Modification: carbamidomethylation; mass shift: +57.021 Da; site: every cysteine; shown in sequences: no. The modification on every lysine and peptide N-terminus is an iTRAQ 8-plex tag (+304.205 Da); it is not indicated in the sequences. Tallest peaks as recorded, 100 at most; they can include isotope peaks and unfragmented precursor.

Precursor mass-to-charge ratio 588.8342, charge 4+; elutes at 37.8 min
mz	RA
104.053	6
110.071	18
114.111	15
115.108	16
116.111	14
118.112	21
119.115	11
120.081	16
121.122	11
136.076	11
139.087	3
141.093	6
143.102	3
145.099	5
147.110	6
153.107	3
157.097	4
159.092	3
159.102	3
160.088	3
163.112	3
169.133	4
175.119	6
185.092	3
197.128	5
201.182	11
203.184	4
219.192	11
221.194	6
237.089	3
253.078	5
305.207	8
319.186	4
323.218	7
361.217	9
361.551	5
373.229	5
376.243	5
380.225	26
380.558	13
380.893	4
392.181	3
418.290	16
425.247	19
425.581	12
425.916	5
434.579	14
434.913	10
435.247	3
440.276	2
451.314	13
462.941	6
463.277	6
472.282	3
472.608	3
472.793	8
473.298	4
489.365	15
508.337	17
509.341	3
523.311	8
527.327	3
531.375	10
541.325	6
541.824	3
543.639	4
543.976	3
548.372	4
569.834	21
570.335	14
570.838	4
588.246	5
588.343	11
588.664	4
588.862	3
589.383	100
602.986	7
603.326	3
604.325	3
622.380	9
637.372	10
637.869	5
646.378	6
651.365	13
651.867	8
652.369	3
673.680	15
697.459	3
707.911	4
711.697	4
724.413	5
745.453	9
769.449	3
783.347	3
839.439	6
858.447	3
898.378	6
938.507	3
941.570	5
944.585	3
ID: IRDAIAHGYIVDSEGK (0.99)
Elemental formula: C90[13C]14H170N28[15N]2O31
Matched intensity: 45%
Order taken from the database: R2-A6
Peak annotations:
y1+: 451.31
y2+: 508.34
y3+: 637.37
y4+: 724.41
y5+: 839.44
y6+: 938.51
b1+: 418.29
b6+: 944.59
b6++: 472.79
b7++: 541.33
b7+++: 361.22
b8++: 569.83
b8+++: 380.23
b9++: 651.37
b9+++: 434.58
b10++: 707.91
b12+++: 543.64
immonium H: 110.07
immonium Y: 136.08
reporter: 114.11
reporter: 115.11
reporter: 116.11
reporter: 118.11
reporter: 119.12
reporter: 121.12
b7+++ isotope: 361.55
b8+++ isotope: 380.56
b8+++ 2nd isotope: 380.89
b9+++ isotope: 434.91
b9+++ 2nd isotope: 435.25
b6++ isotope: 473.30
y2+ isotope: 509.34
b7++ isotope: 541.82
b12+++ isotope: 543.98
b8++ isotope: 570.34
b8++ 2nd isotope: 570.84
b9++ isotope: 651.87
b9++ 2nd isotope: 652.37
Probably co-isolated: AFVFVDNHDNQR, charge 3, m/z 589.30; its peaks: y1+ 175.12, b3+ 622.38, b4+ 769.45, y6+ 783.35, y7+ 898.38

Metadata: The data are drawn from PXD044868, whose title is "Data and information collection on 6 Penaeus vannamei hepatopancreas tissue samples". The specimen is from Penaeus vannamei. Conditions of this sample: material: hepatopancreas; treatment: white spot syndrome virus infection; time: 12 h post infection. Proteins were proteolysed with trypsin. Source instrument: Q Exactive HF.